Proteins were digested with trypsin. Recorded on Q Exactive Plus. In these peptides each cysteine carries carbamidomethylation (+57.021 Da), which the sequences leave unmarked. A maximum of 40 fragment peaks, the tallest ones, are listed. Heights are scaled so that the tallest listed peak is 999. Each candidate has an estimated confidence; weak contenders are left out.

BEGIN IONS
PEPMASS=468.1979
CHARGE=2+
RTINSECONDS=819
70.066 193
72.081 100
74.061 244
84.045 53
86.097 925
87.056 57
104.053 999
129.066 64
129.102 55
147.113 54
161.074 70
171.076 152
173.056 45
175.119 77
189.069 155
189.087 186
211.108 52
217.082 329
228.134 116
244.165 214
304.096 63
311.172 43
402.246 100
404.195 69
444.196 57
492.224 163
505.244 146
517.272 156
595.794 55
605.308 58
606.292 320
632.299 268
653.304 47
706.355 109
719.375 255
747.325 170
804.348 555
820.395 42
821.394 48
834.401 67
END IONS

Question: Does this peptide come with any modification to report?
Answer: Yes, specifically deamidation on N4.

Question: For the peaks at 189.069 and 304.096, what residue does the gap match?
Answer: The two peaks differ by 115.027; this matches aspartate (D), residue mass 115.027.

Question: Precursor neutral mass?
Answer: A neutral mass of 934.381 Da follows from (m/z − 1.00728) × 2.

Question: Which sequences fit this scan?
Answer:
  MGDN[Deamidated]DNLR (99%)

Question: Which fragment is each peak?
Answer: L/I immonium 86.097, N immonium 87.056, M immonium 104.053, a2+ 161.074, int(GD) 173.056, y1+ 175.119, b2+ 189.069, int(NL) 228.134, b3+ 304.096, y3+ 402.246, y4+ 517.272, y5+ 632.299, y6+ 747.325, y7+ 804.348